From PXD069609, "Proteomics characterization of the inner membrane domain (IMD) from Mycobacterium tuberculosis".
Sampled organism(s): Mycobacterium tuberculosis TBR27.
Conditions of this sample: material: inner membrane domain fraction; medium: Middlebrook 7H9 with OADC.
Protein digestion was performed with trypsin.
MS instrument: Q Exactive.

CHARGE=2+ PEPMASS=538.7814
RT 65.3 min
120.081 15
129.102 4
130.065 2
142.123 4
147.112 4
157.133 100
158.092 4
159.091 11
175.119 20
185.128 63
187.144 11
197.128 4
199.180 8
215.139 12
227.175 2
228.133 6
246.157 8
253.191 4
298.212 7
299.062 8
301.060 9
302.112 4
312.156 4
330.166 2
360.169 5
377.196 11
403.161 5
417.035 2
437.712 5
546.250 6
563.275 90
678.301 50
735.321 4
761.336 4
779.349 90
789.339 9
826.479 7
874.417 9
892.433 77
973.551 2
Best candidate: ALLTDWMAR - confident, 99%
Chemical formula: C48H77N13O13S
Precursor mass error: -0.2 ppm
Explained intensity: 88%
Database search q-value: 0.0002
Protein match: Beta-lactamase (blaC, P9WKD3)
Protein positions: 221-229
Observed mass: 1075.548 Da
Assignments: 175.119 y(1) | 246.157 y(2) | 377.196 y(3) | 563.275 y(4) | 678.301 y(5) | 779.349 y(6) | 892.433 y(7) | 185.128 b(2) | 298.212 b(3) | 158.092 y(1)-NH3 | 360.169 y(3)-NH3 | 546.250 y(4)-NH3 | 761.336 y(6)-H2O | 874.417 y(7)-H2O | 437.712 y(7)-H2O^2 | 157.133 a(2) | 187.144 internal-LT-CO | 197.128 internal-LT-H2O | 199.180 internal-LL-CO | 215.139 internal-LT | 227.175 internal-LL | 302.112 internal-DW | 312.156 internal-LTD-H2O | 330.166 internal-LTD | 403.161 internal-TDW | 159.091 W immonium